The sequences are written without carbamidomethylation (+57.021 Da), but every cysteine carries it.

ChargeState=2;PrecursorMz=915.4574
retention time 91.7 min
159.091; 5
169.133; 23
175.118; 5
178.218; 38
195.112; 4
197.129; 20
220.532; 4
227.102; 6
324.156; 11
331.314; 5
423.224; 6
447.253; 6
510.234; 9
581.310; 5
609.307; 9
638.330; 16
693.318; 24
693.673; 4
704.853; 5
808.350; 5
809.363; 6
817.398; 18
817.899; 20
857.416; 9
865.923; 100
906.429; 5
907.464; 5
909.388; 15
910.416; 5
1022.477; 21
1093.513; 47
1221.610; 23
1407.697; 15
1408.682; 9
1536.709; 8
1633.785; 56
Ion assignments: y1 at 175.118 | y5 at 693.318 | y6 at 808.350 | y7 at 909.388 | y8 at 1022.477 | y9 at 1093.513 | y10 at 1221.610 | y11 at 1407.697 | y13 at 1633.785 | y13++ at 817.398 | y14++ at 865.923 | b2 at 197.129 | b4 at 423.224 | b5 at 609.307 | y14-NH3++ at 857.416 | a2 at 169.133 | a5 at 581.310 | internal PP at 195.112 | internal PE at 227.102 | internal PPE at 324.156 | internal PPEW at 510.234 | internal PPEWK at 638.330 | imm(W) at 159.091 | y13++ isotope at 817.899
Suggested sequence: VPPEWKALTDMQQMR 99%
Theoretical neutral mass: 1828.8964 Da
Mass error: +2.1 ppm
Matched intensity: 83%
Backbone bonds with an ion: 10 of 14
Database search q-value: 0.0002

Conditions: The sample was taken from Macaca mulatta. Sample conditions: material: depleted plasma; health: cortical injury of primary motor cortex; time: 14 days after injury (before second infusion). The digest was prepared with trypsin. Spectra were recorded on Orbitrap Fusion Lumos using HCD fragmentation.